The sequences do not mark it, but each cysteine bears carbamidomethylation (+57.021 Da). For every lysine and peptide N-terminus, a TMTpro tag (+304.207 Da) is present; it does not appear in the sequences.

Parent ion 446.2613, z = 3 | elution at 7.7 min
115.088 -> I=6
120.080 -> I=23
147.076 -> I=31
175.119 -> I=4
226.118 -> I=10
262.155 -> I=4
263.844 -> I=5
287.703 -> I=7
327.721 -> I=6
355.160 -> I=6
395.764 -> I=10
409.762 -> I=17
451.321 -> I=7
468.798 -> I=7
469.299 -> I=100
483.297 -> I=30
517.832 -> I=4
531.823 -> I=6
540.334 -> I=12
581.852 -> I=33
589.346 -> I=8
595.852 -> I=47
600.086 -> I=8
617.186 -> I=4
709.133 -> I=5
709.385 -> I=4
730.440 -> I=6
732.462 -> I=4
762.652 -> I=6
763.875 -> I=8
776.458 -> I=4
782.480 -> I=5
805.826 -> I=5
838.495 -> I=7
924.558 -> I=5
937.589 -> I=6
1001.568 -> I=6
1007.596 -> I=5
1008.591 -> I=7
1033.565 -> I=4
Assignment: IRPFFPQQ
Estimated confidence: 95%
Molecular formula: C58[13C]7H98N14[15N]2O14
Precursor error: -0.2 ppm
Bond coverage: 5 of 7
From protein: Fibrinogen beta chain (FGB, P02675)
Order not fixed by the main ion series: I1-R2, P3-F4
Peak labels:
- 120.080: imm(F)
- 147.076: y1+
- 287.703: b2++
- 355.160: y3-NH3+
- 409.762: b4++
- 483.297: b5++
- 531.823: b6++
- 595.852: b7++

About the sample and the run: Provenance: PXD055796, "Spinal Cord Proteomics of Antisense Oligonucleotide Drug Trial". The specimen is from Homo sapiens. Sample conditions: run type: fraction series; material: spinal cord tissue; extract: high-pH reversed-phase peptide fraction; fraction: 25. Protease used: trypsin. MS2 spectra: HCD, acquired on Orbitrap Astral.